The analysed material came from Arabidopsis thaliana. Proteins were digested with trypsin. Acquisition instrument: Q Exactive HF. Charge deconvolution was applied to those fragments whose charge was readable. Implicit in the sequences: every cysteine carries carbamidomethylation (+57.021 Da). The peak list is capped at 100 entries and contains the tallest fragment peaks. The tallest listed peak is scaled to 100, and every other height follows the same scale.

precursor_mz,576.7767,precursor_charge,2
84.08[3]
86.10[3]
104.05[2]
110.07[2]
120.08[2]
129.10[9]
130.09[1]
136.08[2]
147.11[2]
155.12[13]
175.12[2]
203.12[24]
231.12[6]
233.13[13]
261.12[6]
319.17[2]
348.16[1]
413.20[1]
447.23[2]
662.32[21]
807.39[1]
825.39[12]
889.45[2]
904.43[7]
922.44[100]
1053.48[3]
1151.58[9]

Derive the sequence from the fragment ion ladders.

The precursor ion (m/z 576.7767, charge 2+) has a neutral mass of 1151.539 Da.

y ladder (C-terminus first), start = water + proton (19.018):
y1 175.12: +156.10 = R
y3 319.17: +144.05 = a gap that fits G + S (order open)
y4 447.23: +128.06 = Q
y6 662.32: +215.09 = a gap that fits N + T, or Q + S (order open)
y7 825.39: +163.07 = Y
y8 922.44: +97.05 = P
y9 1053.48: +131.04 = M
From the end of the y ladder to the whole peptide (MH+): 99.07 = V

Combined: VMPY{215.09}Q{144.05}R. These steps give only the mass of each gap.

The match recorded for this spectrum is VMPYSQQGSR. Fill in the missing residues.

215.09 Da is SQ, whose residues add up to 215.091.
144.05 Da is GS, whose residues add up to 144.053.
Total: 1151.539 Da calculated, 1151.539 Da from the precursor.

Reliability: 99%
Explained peaks: 175.12 [y1] | 319.17 [y3] | 447.23 [y4] | 662.32 [y6] | 825.39 [y7] | 413.20 [y7++] | 922.44 [y8] | 1053.48 [y9] | 231.12 [b2] | 904.43 [y8-H2O] | 203.12 [a2] | 233.13 [internal-PY-CO] | 261.12 [internal-PY] | 348.16 [internal-PYS] | 104.05 [imm. M] | 136.08 [imm. Y]